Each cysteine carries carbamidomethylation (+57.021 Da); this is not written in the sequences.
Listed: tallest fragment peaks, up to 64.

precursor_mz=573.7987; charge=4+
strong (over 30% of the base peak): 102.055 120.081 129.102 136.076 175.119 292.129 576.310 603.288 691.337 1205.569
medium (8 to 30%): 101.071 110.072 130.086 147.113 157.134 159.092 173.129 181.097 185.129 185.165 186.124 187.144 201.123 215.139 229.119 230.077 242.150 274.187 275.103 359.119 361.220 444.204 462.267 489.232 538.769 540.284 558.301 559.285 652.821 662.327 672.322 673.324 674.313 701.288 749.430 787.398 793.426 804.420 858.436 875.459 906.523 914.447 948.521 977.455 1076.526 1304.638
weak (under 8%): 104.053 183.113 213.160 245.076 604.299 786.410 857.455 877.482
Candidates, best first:
* YQLEKEDAVEVLAIDNTSVR (confidence 99%)
Modified residues: none
Molecular formula: C99H162N26O36
Monoisotopic mass: 2291.1645 Da
Precursor mass error: +0.5 ppm
Cleavages seen: 13 of 19
Source protein: Methylmalonyl-CoA mutase, mitochondrial (MMUT, P22033)
Location: 492-511
Taxon: Homo sapiens
Order taken from the database: Y1-Q2, L3-A8
Fragment matches:
175.119 → y1
274.187 → y2
361.220 → y3
462.267 → y4
576.310 → y5
691.337 → y6
804.420 → y7
875.459 → y8
292.129 → b2
977.455 → b8
489.232 → b8++
1076.526 → b9
538.769 → b9++
1205.569 → b10
603.288 → b10++
1304.638 → b11
652.821 → b11++
558.301 → y5-H2O
559.285 → y5-NH3
673.324 → y6-H2O
674.313 → y6-NH3
786.410 → y7-H2O
787.398 → y7-NH3
857.455 → y8-H2O
858.436 → y8-NH3
275.103 → b2-NH3
157.134 → internal LA-CO
185.129 → internal LA
185.165 → internal VL-CO
201.123 → internal VE-CO
213.160 → internal VL
229.119 → internal VE
230.077 → internal DN
242.150 → internal QL
245.076 → internal ED
101.071 → Q immonium
102.055 → E immonium
136.076 → Y immonium

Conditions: Derived from Homo sapiens. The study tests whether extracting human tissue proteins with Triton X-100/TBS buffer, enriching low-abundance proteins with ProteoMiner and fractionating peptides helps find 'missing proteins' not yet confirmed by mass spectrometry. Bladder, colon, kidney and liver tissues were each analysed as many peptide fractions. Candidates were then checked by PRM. Sample details: material: liver tissue; method: LC-MS/MS, Q Exactive HF. Digest: trypsin. The fragmentation method was HCD.